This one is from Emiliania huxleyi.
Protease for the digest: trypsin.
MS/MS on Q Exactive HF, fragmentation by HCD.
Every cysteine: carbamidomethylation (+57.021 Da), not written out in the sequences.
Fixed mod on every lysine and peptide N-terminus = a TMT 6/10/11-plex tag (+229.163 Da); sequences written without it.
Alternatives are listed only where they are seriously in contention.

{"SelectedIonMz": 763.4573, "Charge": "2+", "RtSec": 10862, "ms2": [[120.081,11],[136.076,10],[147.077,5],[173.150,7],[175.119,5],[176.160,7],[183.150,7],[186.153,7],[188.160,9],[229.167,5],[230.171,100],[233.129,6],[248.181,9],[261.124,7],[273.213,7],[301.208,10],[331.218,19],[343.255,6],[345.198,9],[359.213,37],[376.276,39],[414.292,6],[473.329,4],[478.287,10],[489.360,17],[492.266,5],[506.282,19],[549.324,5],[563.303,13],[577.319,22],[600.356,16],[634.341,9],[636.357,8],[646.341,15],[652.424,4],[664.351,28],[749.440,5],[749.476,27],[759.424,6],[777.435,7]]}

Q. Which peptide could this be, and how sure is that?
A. EFASLPYLK
Assignment confidence: firm, 99%

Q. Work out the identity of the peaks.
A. imm(F) 120.081, imm(Y) 136.076, cleaved tag 230.171, PY-CO internal 233.129, PY internal 261.124, a1 331.218, b1 359.213, y1 376.276, a2 478.287, y2 489.360, b2 506.282, a3 549.324, b3 577.319, a4 636.357, b4-H2O 646.341, y3 652.424, b4 664.351, a5 749.440, y4 749.476, b5-H2O 759.424, b5 777.435

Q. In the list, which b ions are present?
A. b1, b2, b3, b4 and b5.

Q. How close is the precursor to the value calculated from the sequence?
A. +2.8 ppm, based on a calculated m/z of 763.4552.